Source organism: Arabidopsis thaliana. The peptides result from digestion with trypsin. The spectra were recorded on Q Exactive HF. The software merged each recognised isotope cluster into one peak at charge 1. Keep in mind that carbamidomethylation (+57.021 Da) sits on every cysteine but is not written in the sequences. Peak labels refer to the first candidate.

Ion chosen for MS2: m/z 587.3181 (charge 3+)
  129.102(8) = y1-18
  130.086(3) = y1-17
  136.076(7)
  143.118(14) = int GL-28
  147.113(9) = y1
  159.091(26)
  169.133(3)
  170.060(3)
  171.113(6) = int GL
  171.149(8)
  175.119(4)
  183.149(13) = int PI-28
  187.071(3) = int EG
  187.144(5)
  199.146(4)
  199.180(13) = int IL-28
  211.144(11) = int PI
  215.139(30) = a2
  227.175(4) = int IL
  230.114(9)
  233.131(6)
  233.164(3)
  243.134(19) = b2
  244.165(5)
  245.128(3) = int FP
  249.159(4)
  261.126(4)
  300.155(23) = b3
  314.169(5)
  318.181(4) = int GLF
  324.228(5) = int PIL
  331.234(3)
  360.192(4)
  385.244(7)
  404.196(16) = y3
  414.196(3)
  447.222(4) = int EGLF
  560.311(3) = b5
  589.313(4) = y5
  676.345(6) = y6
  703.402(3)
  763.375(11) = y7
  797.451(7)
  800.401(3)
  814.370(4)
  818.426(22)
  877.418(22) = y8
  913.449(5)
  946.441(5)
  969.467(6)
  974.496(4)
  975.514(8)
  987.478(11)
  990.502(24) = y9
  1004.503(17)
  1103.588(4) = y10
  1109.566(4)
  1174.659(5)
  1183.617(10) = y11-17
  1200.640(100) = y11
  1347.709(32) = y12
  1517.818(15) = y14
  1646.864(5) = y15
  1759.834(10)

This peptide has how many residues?
Residues: 16.

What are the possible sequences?
IEGLFPILNSSGKPCK
Confidence: almost certain, 99%

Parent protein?
Phospholipase D gamma 1 (PLDGAMMA1, Q9T053), residues 159 to 174 (shared; other genes: 3).